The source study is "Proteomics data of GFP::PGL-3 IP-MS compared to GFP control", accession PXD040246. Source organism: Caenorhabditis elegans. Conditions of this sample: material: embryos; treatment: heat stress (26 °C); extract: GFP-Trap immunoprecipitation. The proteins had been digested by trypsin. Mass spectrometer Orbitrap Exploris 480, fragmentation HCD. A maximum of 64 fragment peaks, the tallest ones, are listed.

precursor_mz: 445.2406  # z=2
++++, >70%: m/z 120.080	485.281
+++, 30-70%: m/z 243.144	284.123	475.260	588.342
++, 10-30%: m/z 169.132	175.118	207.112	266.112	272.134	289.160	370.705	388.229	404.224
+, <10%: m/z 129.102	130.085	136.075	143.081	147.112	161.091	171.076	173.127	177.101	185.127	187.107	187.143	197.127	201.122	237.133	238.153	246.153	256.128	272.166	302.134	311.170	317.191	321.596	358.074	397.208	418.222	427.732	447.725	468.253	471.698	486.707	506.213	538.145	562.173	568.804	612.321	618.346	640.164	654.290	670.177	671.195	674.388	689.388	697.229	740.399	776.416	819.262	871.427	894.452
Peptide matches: {"[+42.0106]-ASTLASAAR": "99%"}
Bond coverage: 8 of 8
Source protein: Succinate--CoA ligase [ADP/GDP-forming] subunit alpha, mitochondrial (sucl-2, O02642)
Protein's organism: Caenorhabditis elegans
Explained peaks: y5 475.260, y6 588.342, b3-H2O 284.123, y1 175.118, y4 404.224, y7 689.388, b4-H2O 397.208, b3 302.134, y2 246.153, y3 317.191, y8 776.416